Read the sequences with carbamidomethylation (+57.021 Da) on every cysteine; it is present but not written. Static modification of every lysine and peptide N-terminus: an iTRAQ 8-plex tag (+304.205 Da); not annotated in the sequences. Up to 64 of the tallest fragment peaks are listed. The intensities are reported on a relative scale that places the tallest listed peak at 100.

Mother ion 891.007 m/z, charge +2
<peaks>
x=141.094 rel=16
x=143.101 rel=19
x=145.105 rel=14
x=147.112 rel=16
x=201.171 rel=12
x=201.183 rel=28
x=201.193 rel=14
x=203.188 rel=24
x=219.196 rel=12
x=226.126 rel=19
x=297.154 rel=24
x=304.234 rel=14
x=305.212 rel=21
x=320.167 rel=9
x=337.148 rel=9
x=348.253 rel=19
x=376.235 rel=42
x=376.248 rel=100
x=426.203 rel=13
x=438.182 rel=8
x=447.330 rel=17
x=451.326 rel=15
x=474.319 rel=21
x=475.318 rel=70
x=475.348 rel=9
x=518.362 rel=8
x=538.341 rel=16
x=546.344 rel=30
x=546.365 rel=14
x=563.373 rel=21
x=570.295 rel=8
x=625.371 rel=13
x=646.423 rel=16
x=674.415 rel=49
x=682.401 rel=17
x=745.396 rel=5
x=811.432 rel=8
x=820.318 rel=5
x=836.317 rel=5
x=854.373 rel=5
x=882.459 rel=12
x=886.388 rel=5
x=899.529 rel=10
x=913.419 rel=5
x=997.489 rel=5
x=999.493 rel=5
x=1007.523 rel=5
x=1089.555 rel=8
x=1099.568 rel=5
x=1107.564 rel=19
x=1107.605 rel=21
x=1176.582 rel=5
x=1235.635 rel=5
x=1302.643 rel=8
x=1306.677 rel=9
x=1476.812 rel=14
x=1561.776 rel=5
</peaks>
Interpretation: AVAQPQAEGSSK (very high, 99%)
Formula: C62[13C]14H129N21[15N]2O25 | Calculated monoisotopic mass: 1779.9940 Da | Explained intensity: 47% | Bond coverage: 10 of 11 | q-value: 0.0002 | Observed mass: 1779.999 Da
Assigned peaks:
y1	451.326
y2	538.341
y3	625.371
y4	682.401
y5	811.432
y8	1107.605
y9	1235.635
y10	1306.677
b1	376.248
b2	475.318
b3	546.365
b4	674.415
b6	899.529
a1	348.253
a2	447.330
a3	518.362
internal AQP	297.154
whole tag	305.212

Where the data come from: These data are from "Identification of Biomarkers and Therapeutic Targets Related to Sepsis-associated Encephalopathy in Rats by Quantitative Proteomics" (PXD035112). Source organism: Rattus norvegicus. Digestion of the proteins employed trypsin. Instrument used: TripleTOF 5600.